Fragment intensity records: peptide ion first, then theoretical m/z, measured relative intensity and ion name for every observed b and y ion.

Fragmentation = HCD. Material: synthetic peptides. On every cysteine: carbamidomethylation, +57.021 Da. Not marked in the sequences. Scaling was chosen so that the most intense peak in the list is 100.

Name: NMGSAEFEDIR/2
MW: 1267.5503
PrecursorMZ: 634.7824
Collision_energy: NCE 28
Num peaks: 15
175.12 5 y1
246.09 32 b2
288.20 26 y2
303.11 8 b3
390.14 5 b4
403.23 4 y3
461.18 1 b5
532.27 7 y4
577.76 5 y10(2+)
590.22 1 b6
679.34 20 y5
808.38 23 y6
879.42 23 y7
966.45 22 y8
1023.47 100 y9

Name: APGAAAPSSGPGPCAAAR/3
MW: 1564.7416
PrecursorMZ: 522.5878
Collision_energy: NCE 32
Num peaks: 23
169.10 9 b2
175.12 11 y1
226.12 15 b3
246.16 4 y2
297.16 24 b4
317.19 12 y3
323.16 74 y6(2+)
351.67 6 y7(2+)
368.19 31 b5
388.23 24 y4
400.20 100 y8(2+)
428.71 15 y9(2+)
439.23 34 b6
472.22 2 y10(2+)
548.26 29 y5
645.31 75 y6
702.34 76 y7
710.35 3 b9
767.37 11 b10
799.39 17 y8
856.41 9 y9
921.44 4 b12
1127.53 3 y12

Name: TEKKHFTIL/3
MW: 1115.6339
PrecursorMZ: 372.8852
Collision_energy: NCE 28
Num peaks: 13
132.10 100 y1
231.10 26 b2
245.19 3 y2
312.68 3 b5(2+)
359.19 2 b3
386.21 8 b6(2+)
436.73 41 b7(2+)
487.29 3 b4
493.28 32 b8(2+)
508.30 1 y8(2+)
624.35 12 b5
771.41 12 b6
872.46 9 b7

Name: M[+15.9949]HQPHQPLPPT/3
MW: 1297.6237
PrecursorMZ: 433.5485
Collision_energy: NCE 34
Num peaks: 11
120.07 45 y1
217.12 100 y2
285.10 25 b2
314.17 36 y3
324.14 5 b5(2+)
388.17 93 b6(2+)
413.16 23 b3
436.70 25 b7(2+)
493.24 14 b8(2+)
647.27 14 b5
775.33 10 b6